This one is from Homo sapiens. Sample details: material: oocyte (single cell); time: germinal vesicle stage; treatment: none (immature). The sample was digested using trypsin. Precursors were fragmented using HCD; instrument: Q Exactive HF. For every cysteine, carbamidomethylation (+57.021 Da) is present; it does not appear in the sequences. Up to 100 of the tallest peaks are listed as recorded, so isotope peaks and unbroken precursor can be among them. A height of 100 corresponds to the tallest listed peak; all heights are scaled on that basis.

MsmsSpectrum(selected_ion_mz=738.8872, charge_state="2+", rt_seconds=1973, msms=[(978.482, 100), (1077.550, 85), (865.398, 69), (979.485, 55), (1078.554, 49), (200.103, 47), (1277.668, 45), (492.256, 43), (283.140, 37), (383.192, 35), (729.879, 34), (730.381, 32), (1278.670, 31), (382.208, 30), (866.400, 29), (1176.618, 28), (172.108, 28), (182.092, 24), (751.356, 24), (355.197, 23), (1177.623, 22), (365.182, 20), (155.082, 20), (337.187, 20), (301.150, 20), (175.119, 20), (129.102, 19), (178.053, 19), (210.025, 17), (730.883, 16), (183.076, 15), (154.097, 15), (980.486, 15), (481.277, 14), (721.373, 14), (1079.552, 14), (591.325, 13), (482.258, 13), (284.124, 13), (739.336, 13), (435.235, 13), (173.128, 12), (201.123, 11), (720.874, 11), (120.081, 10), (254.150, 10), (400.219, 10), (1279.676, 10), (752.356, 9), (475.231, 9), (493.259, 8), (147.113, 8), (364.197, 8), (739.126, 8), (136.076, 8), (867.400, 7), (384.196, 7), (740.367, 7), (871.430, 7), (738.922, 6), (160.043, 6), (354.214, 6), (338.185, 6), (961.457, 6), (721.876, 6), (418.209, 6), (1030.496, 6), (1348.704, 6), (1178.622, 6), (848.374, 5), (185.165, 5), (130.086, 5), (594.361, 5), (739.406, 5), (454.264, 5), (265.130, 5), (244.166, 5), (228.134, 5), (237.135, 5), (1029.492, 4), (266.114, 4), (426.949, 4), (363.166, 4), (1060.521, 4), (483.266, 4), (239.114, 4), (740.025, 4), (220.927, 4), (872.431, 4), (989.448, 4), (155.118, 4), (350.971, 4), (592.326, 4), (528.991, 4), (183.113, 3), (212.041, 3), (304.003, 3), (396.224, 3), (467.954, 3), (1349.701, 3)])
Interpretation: QATVVLNCVGPYR [99%]
PTMs: only the fixed ones
Molecular formula: C64H105N19O19S
Monoisotopic mass: 1475.7555 Da
Share of listed intensity explained: 78%
Bond coverage: 12 of 12
Taxon: Homo sapiens
Observed mass: 1475.760 Da
Fragment assignments: 175.119 -> y1, 338.185 -> y2, 435.235 -> y3, 492.256 -> y4, 591.325 -> y5, 751.356 -> y6, 865.398 -> y7, 978.482 -> y8, 1077.550 -> y9, 1176.618 -> y10, 1277.668 -> y11, 1348.704 -> y12, 200.103 -> b2, 301.150 -> b3, 400.219 -> b4, 418.209 -> y3-NH3, 475.231 -> y4-NH3, 848.374 -> y7-NH3, 961.457 -> y8-NH3, 1060.521 -> y9-NH3, 182.092 -> b2-H2O, 183.076 -> b2-NH3, 283.140 -> b3-H2O, 284.124 -> b3-NH3, 382.208 -> b4-H2O, 383.192 -> b4-NH3, 481.277 -> b5-H2O, 482.258 -> b5-NH3, 594.361 -> b6-H2O, 172.108 -> a2, 729.879 -> precursor-H2O++, 155.082 -> internal-GP, 173.128 -> internal-TV-CO, 183.113 -> internal-TV-H2O, 201.123 -> internal-TV, 228.134 -> internal-LN, 254.150 -> internal-VGP, 136.076 -> immonium Y, 384.196 -> b4-NH3 isotope, 483.266 -> b5-NH3 isotope, 493.259 -> y4 isotope, 592.326 -> y5 isotope, 730.381 -> precursor-H2O++ isotope, 730.883 -> precursor-H2O++ 2nd isotope, 752.356 -> y6 isotope, 866.400 -> y7 isotope, 867.400 -> y7 2nd isotope, 979.485 -> y8 isotope, 980.486 -> y8 2nd isotope, 1078.554 -> y9 isotope, 1079.552 -> y9 2nd isotope, 1177.623 -> y10 isotope, 1178.622 -> y10 2nd isotope, 1278.670 -> y11 isotope, 1279.676 -> y11 2nd isotope, 1349.701 -> y12 isotope